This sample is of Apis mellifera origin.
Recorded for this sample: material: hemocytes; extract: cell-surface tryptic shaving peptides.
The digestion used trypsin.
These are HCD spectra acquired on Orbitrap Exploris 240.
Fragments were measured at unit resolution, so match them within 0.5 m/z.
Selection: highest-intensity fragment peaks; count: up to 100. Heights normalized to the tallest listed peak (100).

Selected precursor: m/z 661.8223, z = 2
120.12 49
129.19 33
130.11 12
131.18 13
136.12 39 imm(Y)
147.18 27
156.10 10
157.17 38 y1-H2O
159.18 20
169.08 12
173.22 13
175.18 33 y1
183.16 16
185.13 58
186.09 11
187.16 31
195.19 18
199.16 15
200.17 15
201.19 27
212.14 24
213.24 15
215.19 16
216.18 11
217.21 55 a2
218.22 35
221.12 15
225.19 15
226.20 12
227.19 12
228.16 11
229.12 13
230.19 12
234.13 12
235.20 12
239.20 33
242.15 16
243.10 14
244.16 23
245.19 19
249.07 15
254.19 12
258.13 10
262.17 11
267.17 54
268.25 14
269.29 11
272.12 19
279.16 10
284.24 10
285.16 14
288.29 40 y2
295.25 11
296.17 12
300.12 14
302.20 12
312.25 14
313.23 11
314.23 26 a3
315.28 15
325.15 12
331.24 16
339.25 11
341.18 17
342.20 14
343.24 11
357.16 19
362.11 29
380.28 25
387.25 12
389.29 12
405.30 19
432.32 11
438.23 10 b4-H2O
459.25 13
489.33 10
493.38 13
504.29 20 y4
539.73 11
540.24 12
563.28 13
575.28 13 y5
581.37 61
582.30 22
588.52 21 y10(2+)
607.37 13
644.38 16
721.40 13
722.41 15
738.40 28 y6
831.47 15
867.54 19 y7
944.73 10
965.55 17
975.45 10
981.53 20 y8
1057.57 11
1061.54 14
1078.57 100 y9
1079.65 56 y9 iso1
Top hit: FPPNEYASELR
Est. probability: 99%
Other candidates: nothing close
Theoretical neutral mass: 1321.6303 Da
Share of listed intensity explained: 26%
Bonds covered: 9 of 10
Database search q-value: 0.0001
Protein: Tetratricopeptide repeat protein 14 homolog isoform X1 (LOC726093, A0A7M7IQK5)
Residues: 284-294
Species: Apis mellifera
Measured neutral mass: 1321.630 Da
Residues the ladder does not order: S8-E9